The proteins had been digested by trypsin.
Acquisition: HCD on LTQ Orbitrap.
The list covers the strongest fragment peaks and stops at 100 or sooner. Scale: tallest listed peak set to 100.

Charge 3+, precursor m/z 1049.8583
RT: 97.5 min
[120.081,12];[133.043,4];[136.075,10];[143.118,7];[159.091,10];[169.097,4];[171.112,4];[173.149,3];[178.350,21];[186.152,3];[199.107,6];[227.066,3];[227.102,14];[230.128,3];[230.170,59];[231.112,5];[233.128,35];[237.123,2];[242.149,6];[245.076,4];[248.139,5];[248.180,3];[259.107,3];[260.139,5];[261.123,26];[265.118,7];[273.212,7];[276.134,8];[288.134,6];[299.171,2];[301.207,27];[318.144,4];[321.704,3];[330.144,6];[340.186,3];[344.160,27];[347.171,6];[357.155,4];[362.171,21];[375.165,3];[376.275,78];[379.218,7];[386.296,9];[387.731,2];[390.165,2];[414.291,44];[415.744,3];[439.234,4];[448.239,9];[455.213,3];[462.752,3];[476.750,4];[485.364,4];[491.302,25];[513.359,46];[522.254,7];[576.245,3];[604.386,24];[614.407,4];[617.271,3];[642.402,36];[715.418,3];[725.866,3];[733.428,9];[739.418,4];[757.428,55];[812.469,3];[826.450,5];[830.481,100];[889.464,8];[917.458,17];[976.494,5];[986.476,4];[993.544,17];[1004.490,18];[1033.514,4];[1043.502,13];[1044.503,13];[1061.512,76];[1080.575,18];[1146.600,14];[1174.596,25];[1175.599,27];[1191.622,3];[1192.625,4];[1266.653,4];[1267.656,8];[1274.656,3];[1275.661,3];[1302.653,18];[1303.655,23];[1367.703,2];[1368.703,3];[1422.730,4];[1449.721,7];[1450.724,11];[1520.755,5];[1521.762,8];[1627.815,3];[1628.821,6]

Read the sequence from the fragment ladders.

Precursor: m/z 1049.8583; charge: 3+; neutral mass: 3146.553 Da.

Starting from water plus a proton (19.018), the y series reads from the C-terminus:
y1 376.275: +357.257 = K(+229.16)
y2 491.302: +115.027 = D
y3 604.386: +113.084 = L/I
y4 733.428: +129.042 = E
y5 830.481: +97.053 = P
y6 993.544: +163.063 = Y
y7 1080.575: +87.031 = S
y8 1266.653: +186.078 = W
y9 1367.703: +101.050 = T
y11 1627.815: +260.112 = a gap consistent with L/I + M(+15.99), or P + Y
Last y ion to MH+: 1519.75 = a gap that this step does not resolve

The b-ion series, read from the N-terminus, with a start of 1.007 (one proton):
b1 301.207: +300.200 = A with the terminal +229.16
b2 414.291: +113.084 = L/I
b3 513.359: +99.068 = V
b4 642.402: +129.043 = E
b5 757.428: +115.026 = D
b6 917.458: +160.030 = C(+57.02)
b7 1004.490: +87.032 = S
b8 1061.512: +57.022 = G
b9 1174.596: +113.084 = L/I
b10 1302.653: +128.057 = Q
b11 1449.721: +147.068 = F
b12 1520.755: +71.034 = A

From these steps alone: (tmt)-ALVEDC(cam)SGLQFA[260.112 Da]TWSYPELDK(tmt). L = Leu or Ile.

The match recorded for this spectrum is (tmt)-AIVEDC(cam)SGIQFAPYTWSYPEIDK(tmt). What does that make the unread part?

- PY: calculated 260.116, observed 260.112
Whole peptide: calculated 3146.568 Da, measured 3146.553.

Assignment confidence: confident, 99%
Matched peaks:
120.081 → Imm-F
133.043 → Imm-C(cam)
136.075 → Imm-Y
143.118 → int(GI-CO)
159.091 → Imm-W
169.097 → int(AP)
171.112 → int(GI)
199.107 → int(PE-CO)
227.066 → int(ED-H2O)
227.102 → int(PE)
230.170 → cleaved tag
233.128 → int(PY-CO)
237.123 → int(YT-CO)
242.149 → int(IQ)
245.076 → int(ED)
248.139 → int(QF-CO)
260.139 → int(TW-CO)
261.123 → int(PY)
265.118 → int(YT)
273.212 → a1
276.134 → int(QF)
288.134 → int(TW)
299.171 → int(GIQ)
301.207 → b1
340.186 → int(PEI)
344.160 → int(PYT-H2O)
347.171 → int(QFA)
357.155 → int(TWS-H2O)
362.171 → int(PYT)
375.165 → int(TWS)
376.275 → y1
386.296 → a2
390.165 → int(YPE)
414.291 → b2
415.744 → y5++
455.213 → int(PEID)
485.364 → a3
491.302 → y2
513.359 → b3
604.386 → y3
614.407 → a4
642.402 → b4
715.418 → y4-H2O
733.428 → y4
739.418 → b5-H2O
757.428 → b5
812.469 → y5-H2O
830.481 → y5
889.464 → a6
917.458 → b6
976.494 → a7
986.476 → b7-H2O
993.544 → y6
1004.490 → b7
1033.514 → a8
1043.502 → b8-H2O
1044.503 → b8-H2O 13C
1061.512 → b8
1080.575 → y7
1146.600 → a9
1174.596 → b9
1175.599 → b9 13C
1266.653 → y8
1274.656 → a10
1275.661 → a10 13C
1302.653 → b10
1303.655 → b10 13C
1367.703 → y9
1368.703 → y9 13C
1449.721 → b11
1450.724 → b11 13C
1520.755 → b12
1521.762 → b12 13C
1627.815 → y11
1628.821 → y11 13C